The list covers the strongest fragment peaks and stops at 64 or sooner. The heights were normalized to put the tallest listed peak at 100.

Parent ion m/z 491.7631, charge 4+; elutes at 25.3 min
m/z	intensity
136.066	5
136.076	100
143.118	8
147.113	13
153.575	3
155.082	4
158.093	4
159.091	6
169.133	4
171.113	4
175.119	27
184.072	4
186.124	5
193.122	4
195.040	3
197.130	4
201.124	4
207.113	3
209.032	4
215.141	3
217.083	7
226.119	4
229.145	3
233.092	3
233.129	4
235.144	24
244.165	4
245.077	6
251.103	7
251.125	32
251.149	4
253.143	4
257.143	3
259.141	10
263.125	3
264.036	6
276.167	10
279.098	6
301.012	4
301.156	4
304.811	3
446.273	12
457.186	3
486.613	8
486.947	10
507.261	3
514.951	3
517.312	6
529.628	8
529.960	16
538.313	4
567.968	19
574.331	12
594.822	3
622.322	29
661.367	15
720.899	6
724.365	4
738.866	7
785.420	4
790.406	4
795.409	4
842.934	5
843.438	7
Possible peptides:
1) VYDELRERLESGAGITR, 99%
Mods: none
Theoretical neutral mass: 1963.0123 Da
Mass error: +5.6 ppm
Measured neutral mass: 1963.023 Da
Labelled peaks: 136.076 immonium Y, 143.118 int(GI-CO), 158.093 y1-NH3, 171.113 int(GI), 175.119 y1, 186.124 y3-H2O++, 197.130 int(IT-H2O), 215.141 int(IT), 217.083 int(ES), 235.144 a2, 245.077 int(DE), 251.103 int(YD-CO), 259.141 y2-NH3, 276.167 y2, 279.098 int(YD), 446.273 y4, 486.613 y13+++, 486.947 y13+++ isotope, 517.312 y5, 529.628 y14+++, 529.960 y14+++ isotope, 567.968 y15+++, 574.331 y6, 594.822 y11++, 622.322 y16+++, 661.367 y7, 720.899 y13-NH3++, 724.365 b12++, 785.420 y14-NH3++, 790.406 y8, 842.934 y15-NH3++, 843.438 y15-NH3++ isotope

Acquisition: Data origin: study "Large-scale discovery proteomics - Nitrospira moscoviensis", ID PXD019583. Sample species: Nitrospira moscoviensis. Sample conditions: strain: M-1; genome: NZ_CP011801.1; material: cells; medium: NOB mineral salts medium with nitrite; setting: membrane bioreactor, steady state; extract: membrane protein fraction (DDM solubilised). Proteolytic enzyme: trypsin. Analysis was carried out on Q Exactive.